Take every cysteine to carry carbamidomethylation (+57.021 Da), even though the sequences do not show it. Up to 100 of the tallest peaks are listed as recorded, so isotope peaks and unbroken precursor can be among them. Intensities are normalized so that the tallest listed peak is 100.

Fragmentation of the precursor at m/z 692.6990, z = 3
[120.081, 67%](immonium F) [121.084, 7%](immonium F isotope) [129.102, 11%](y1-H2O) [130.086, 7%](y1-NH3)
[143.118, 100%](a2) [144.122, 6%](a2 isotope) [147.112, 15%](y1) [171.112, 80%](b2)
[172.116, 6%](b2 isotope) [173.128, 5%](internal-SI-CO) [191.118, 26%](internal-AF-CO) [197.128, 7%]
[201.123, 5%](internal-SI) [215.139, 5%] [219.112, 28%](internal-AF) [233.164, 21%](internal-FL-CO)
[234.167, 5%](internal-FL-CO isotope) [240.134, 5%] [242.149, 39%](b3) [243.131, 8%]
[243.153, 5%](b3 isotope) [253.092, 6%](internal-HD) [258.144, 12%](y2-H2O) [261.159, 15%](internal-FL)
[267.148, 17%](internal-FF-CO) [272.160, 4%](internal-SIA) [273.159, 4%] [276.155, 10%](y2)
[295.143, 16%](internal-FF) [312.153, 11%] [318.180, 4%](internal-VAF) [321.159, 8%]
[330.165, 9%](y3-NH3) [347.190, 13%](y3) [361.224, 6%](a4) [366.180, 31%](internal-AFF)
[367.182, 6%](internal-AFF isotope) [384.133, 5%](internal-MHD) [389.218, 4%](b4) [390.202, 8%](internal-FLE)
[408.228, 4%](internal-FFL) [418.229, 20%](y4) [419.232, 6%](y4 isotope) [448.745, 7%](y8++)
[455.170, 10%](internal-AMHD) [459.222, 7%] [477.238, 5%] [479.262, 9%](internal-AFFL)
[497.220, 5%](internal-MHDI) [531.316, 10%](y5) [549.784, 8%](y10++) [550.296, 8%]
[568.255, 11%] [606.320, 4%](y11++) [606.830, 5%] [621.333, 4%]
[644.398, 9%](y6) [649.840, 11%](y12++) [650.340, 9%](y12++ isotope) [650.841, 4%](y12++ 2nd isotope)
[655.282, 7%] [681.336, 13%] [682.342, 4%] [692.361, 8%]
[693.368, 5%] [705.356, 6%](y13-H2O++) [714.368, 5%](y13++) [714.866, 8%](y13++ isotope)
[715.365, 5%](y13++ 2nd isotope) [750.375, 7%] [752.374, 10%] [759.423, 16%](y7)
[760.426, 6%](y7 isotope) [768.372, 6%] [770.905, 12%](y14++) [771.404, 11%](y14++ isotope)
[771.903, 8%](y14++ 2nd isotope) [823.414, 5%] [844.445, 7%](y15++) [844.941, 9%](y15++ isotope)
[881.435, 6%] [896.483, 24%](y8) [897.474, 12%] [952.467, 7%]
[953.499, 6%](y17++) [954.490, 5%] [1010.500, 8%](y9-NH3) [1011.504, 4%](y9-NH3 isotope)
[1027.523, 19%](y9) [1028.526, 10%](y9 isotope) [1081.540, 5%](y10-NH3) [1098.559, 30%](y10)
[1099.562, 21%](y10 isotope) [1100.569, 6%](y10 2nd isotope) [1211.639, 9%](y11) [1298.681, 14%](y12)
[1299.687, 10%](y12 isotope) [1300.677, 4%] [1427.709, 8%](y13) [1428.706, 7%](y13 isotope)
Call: AVAFFLESIAMHDIIAAEK
Est. probability: 0.99
Share of listed intensity explained: 84% | Backbone bonds with an ion: 17 of 18 | Protein match: DNA-dependent protein kinase catalytic subunit (PRKDC, P78527) | Taxon: Homo sapiens | Neutral mass: 2075.075 Da

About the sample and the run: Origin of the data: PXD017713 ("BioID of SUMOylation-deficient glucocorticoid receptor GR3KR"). The sample originates from Homo sapiens. Sample details: strain: Flp-In 293 T-REx; material: cells; genotype: BirA*-GR3KR SUMOylation-deficient glucocorticoid receptor (K277,293,703R), tetracycline-inducible; treatment: dexamethasone; time: 6 h; extract: Strep-Tactin biotin pull-down. Cleavage enzyme: trypsin. Which instrument and fragmentation? LTQ Orbitrap Elite and HCD.